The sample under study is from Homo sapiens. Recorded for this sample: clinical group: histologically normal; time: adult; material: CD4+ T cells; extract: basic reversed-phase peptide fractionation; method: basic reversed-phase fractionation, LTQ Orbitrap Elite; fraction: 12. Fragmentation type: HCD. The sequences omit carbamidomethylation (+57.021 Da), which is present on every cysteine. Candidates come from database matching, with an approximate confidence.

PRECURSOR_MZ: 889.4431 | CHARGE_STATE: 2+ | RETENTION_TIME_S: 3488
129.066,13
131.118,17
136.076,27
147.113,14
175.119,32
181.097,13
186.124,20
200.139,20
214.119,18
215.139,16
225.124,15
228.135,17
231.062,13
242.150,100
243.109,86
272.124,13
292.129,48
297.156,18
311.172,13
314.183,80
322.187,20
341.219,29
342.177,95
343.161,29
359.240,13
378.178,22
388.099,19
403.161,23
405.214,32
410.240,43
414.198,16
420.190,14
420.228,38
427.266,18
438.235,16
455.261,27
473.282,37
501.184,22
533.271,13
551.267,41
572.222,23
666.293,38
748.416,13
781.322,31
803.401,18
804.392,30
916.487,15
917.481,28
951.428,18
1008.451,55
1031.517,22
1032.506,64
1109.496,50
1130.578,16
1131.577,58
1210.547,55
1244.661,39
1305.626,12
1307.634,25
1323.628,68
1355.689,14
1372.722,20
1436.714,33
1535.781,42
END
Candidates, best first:
* GANVILTTGGIDDMCLK, almost certain, 99%
Molecular formula: C74H128N20O26S2; Theoretical neutral mass: 1776.8750 Da; Precursor mass error: -1.9 ppm; Intensity explained: 45%; Protein match: T-complex protein 1 subunit alpha (TCP1, P17987); Organism: Homo sapiens; Measured neutral mass: 1776.872 Da; Order not fixed by the main ion series: G1-A2, G10-I11, C15-L16
Fragment ions:
b2: 129.07
y1: 147.11
int(GGI): 228.14
b3: 243.11
a4: 314.18
b4: 342.18
int(GGID): 343.16
y3: 420.23
a5: 427.27
b5-NH3: 438.24
b5: 455.26
y4: 551.27
y5: 666.29
y6: 781.32
y8: 951.43
y9: 1008.45
y10: 1109.50
y11: 1210.55
y12-H2O: 1305.63
y12: 1323.63
y13: 1436.71
y14: 1535.78